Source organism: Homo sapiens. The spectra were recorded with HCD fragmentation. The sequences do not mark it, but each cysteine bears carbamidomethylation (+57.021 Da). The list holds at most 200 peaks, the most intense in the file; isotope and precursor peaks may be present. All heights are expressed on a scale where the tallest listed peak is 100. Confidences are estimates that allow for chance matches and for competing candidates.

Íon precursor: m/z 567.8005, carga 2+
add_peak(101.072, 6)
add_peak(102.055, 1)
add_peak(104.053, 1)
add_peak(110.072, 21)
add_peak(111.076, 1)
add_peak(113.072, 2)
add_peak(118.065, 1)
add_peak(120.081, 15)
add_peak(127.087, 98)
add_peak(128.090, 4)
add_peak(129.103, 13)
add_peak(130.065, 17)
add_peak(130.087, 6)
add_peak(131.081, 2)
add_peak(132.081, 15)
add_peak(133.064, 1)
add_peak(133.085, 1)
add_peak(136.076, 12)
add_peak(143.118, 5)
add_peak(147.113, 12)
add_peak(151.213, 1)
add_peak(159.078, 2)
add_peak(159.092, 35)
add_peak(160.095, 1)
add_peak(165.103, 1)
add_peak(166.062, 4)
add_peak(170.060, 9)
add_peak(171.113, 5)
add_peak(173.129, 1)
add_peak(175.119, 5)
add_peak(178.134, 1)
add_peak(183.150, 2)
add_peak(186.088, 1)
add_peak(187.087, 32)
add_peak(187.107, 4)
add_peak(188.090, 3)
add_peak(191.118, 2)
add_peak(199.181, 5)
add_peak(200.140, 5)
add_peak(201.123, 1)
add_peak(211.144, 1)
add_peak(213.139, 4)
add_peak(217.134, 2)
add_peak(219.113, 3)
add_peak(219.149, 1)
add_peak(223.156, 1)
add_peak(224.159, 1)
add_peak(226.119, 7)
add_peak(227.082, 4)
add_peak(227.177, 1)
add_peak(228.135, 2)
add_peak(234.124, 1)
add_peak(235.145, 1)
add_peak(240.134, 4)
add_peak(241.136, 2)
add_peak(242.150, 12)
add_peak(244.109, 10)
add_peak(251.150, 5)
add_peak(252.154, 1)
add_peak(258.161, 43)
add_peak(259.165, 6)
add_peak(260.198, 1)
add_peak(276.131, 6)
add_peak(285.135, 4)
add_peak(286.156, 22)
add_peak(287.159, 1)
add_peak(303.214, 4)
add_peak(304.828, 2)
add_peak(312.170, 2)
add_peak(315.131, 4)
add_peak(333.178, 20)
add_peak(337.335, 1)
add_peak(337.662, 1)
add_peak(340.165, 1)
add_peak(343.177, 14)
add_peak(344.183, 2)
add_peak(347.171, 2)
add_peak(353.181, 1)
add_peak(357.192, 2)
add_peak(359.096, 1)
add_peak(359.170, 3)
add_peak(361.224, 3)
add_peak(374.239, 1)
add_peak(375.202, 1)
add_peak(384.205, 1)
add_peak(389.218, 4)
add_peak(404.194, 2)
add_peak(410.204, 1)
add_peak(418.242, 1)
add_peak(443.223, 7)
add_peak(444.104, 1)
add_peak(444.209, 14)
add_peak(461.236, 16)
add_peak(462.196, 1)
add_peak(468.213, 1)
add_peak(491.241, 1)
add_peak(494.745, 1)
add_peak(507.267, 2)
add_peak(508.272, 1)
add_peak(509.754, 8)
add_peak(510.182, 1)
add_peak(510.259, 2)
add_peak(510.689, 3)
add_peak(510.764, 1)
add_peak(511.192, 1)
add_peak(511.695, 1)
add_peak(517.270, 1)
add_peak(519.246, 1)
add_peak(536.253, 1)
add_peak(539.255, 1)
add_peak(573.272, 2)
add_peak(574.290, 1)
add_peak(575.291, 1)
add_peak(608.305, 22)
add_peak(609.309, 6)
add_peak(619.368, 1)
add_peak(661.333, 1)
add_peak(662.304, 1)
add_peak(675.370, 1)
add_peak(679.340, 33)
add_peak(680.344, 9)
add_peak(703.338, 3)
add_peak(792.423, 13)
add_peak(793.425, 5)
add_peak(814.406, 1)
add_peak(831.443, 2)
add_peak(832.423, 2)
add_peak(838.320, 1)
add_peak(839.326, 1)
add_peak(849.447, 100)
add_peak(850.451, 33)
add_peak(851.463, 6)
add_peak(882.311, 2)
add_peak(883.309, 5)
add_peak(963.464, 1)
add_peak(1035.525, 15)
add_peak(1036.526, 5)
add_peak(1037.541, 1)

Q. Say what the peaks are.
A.
- 101.072: imm Q
- 102.055: imm E
- 120.081: imm F
- 129.103: y(1)-H2O
- 130.087: y(1)-NH3
- 143.118: internal-GL-CO
- 147.113: y(1)
- 159.092: imm W
- 160.095: imm W M+1
- 171.113: internal-GL
- 186.088: internal-QG
- 191.118: internal-AF-CO
- 219.113: internal-AF
- 242.150: internal-GLA
- 244.109: internal-WG
- 258.161: a(2)
- 259.165: a(2) M+1
- 286.156: b(2)
- 287.159: b(2) M+1
- 315.131: internal-QGE
- 333.178: y(3)
- 343.177: b(3)
- 344.183: b(3) M+1
- 347.171: internal-AFQ
- 357.192: internal-WGL
- 389.218: internal-GLAF
- 404.194: internal-AFQG
- 443.223: y(4)-H2O
- 444.209: y(4)-NH3
- 461.236: y(4)
- 462.196: internal-FQGE
- 509.754: y(9)-NH3^2+
- 510.259: y(9)-NH3^2+ M+1
- 510.764: y(9)-NH3^2+ M+2
- 608.305: y(5)
- 609.309: y(5) M+1
- 661.333: y(6)-H2O
- 679.340: y(6)
- 680.344: y(6) M+1
- 792.423: y(7)
- 793.425: y(7) M+1
- 831.443: y(8)-H2O
- 832.423: y(8)-NH3
- 849.447: y(8)
- 850.451: y(8) M+1
- 1035.525: y(9)
- 1036.526: y(9) M+1

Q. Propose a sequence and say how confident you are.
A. VWGLAFQGEK (0.99)

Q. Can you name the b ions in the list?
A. b2 and b3.

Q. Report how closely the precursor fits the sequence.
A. Calculated m/z 567.8007 implies an error of -0.4 ppm.

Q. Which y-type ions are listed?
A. y1, y3, y4, y5, y6, y7, y8 and y9.

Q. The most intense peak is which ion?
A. The ion observed at m/z 849.447 is y(8). It represents the last 8 residues (GLAFQGEK), charge 1+.